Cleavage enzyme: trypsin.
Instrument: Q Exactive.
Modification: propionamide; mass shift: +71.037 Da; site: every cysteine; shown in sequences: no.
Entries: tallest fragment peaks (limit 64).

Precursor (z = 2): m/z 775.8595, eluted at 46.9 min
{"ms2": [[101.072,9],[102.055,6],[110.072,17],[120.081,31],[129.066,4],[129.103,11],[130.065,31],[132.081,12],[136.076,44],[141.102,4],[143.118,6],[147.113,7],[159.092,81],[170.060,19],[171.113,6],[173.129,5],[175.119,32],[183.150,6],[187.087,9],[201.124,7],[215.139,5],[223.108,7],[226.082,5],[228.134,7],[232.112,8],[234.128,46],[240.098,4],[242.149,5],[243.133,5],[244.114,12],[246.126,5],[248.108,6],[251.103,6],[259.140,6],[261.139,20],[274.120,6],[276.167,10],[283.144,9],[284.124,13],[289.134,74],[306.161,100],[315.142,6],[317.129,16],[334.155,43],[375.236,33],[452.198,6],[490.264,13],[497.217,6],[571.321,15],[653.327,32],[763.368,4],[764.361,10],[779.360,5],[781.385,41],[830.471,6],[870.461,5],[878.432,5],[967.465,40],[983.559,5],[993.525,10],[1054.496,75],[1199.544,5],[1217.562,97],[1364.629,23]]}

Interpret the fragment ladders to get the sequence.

Precursor m/z = 775.8595, charge = 2+, neutral mass = 1549.704 Da.

We read the y series from the C-terminus, starting from water plus a proton (19.018):
y1 175.119: +156.101 = R
y2 276.167: +101.048 = T
y3 375.236: +99.069 = V
y4 490.264: +115.028 = D
y5 653.327: +163.063 = Y
y6 781.385: +128.058 = Q
y7 967.465: +186.080 = W
y8 1054.496: +87.031 = S
y9 1217.562: +163.066 = Y
y10 1364.629: +147.067 = F
Delta mass, final y ion to intact peptide (MH+): 186.08 = W

Reading from the N-terminal end, the b series starts at a proton (1.007):
b2 334.155: +333.148 = a gap that may be F + W (this step gives no order)
b3 497.217: +163.062 = Y

It matches WFYSWQYDVTR, which is 1549.699 Da by calculation.

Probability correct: 99%
Peaks accounted for: 101.072 immonium Q, 120.081 immonium F, 136.076 immonium Y, 159.092 immonium W, 173.129 internal-VT-CO, 175.119 y1, 201.124 internal-VT, 223.108 internal-YS-CO, 246.126 internal-SW-CO, 251.103 internal-YS, 259.140 y2-NH3, 274.120 internal-SW, 276.167 y2, 306.161 a2, 334.155 b2, 375.236 y3, 490.264 y4, 497.217 b3, 653.327 y5, 763.368 y6-H2O, 764.361 y6-NH3, 781.385 y6, 967.465 y7, 1054.496 y8, 1199.544 y9-H2O, 1217.562 y9, 1364.629 y10